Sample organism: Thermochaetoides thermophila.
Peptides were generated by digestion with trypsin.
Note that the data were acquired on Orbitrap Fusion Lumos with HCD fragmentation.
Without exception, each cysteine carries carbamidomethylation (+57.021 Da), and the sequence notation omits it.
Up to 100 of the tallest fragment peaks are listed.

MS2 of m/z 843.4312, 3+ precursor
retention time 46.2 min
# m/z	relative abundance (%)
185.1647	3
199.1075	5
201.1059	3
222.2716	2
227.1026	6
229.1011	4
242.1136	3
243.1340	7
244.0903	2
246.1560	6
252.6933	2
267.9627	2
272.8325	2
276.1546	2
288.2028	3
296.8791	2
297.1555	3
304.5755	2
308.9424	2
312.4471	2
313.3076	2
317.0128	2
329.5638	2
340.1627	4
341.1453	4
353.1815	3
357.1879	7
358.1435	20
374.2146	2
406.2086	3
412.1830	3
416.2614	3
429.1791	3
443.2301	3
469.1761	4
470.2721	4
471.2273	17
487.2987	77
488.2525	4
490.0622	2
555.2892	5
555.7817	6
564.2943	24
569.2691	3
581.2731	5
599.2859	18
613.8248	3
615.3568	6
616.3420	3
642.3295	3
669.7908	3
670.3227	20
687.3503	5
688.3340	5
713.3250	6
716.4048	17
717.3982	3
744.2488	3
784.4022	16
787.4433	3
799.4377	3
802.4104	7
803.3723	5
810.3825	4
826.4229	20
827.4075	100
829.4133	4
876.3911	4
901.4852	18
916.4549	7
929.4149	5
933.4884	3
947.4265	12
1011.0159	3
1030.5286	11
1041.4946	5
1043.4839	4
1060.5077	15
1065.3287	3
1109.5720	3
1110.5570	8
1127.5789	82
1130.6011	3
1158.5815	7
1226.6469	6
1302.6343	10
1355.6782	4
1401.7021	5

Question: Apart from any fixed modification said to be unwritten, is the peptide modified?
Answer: The answer is no.

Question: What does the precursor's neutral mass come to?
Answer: The value is 2527.272 Da, the product of (m/z − 1.00728) and 3.

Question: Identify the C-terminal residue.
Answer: Arginine, symbol R.

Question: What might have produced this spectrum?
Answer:
1. SGPPPNYYAILEVPENATQAQIR | confident, 98%

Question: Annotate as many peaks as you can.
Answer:
* 199.1075 = int PE-CO
* 227.1026 = int PE
* 242.1136 = b3
* 243.1340 = int LE
* 244.0903 = int EN
* 288.2028 = y2
* 341.1453 = int PEN
* 406.2086 = int PPPN
* 412.1830 = int PENA
* 416.2614 = y3
* 470.2721 = y4-NH3
* 487.2987 = y4
* 555.2892 = y10-H2O++
* 555.7817 = y10-NH3++
* 564.2943 = y10++
* 569.2691 = int PPPNY
* 613.8248 = y11++
* 615.3568 = y5
* 713.3250 = b7
* 716.4048 = y6
* 787.4433 = y7
* 876.3911 = b8
* 901.4852 = y8
* 929.4149 = b9-H2O
* 947.4265 = b9
* 1030.5286 = y9
* 1043.4839 = b10-NH3
* 1060.5077 = b10
* 1109.5720 = y10-H2O
* 1110.5570 = y10-NH3
* 1127.5789 = y10
* 1226.6469 = y11
* 1302.6343 = b12
* 1401.7021 = b13

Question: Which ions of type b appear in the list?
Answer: b3, b7, b8, b9, b10, b12 and b13.

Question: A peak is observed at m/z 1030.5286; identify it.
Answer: At m/z 1030.5286: y9, corresponding to the last 9 residues (ENATQAQIR), charge 1+.